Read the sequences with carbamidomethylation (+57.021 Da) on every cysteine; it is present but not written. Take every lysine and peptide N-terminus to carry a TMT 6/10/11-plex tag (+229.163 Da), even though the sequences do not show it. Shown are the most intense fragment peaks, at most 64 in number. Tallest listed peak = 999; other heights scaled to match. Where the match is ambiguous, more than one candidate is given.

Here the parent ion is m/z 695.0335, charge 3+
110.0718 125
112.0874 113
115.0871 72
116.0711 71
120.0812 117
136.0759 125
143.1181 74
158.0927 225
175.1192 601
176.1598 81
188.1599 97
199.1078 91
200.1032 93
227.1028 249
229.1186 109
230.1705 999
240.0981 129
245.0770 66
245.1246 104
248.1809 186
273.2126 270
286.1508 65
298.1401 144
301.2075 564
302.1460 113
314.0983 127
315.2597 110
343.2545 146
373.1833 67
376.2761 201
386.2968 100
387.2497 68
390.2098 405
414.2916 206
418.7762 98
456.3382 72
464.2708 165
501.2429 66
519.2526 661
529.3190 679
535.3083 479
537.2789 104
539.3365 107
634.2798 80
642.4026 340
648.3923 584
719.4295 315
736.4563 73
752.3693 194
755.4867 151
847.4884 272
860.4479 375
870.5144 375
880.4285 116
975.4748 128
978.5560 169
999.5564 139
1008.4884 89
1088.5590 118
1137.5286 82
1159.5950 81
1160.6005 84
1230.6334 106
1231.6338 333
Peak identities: 175.1192 is y1; 537.2789 is y4; 752.3693 is y6; 880.4285 is y7; 1008.4884 is y8; 1137.5286 is y9; 301.2075 is b1; 464.2708 is b2; 535.3083 is b3; 648.3923 is b4; 719.4295 is b5; 847.4884 is b6; 158.0927 is y1-NH3; 286.1508 is y2-NH3; 273.2126 is a1; 112.0874 is Imm-R-NH3; 120.0812 is Imm-F; 136.0759 is Imm-Y; 230.1705 is intact tag
Putative peptide: AYALAQVEQQSQSFQR (probable)
Calculated monoisotopic mass: 2082.0697 Da | Matched intensity: 42% | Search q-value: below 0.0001 | From protein: Isoleucine--tRNA ligase (ileS, Q5N1G1) | Position in protein: 131-146 | Organism: Synechococcus sp. | Residues the ladder does not order: S11-Q12, S13-Q15
Further peaks fit a co-eluting peptide: AIDLIDEAGSR/2 at m/z 694.88, with 390.2098 is y4; 414.2916 is b2; 519.2526 is y5; 529.3190 is b3; 634.2798 is y6; 642.4026 is b4; 755.4867 is b5; 860.4479 is y8; 870.5144 is b6; 975.4748 is y9; 999.5564 is b7; 1088.5590 is y10

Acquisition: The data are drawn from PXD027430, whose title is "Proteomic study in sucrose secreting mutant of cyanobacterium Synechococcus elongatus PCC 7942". In terms of species, the sample is from Synechococcus elongatus PCC 7942 = FACHB-805. Sample details: strain: PCC 7942. Protein cleavage by trypsin. Mass spectrometer used: Q Exactive HF.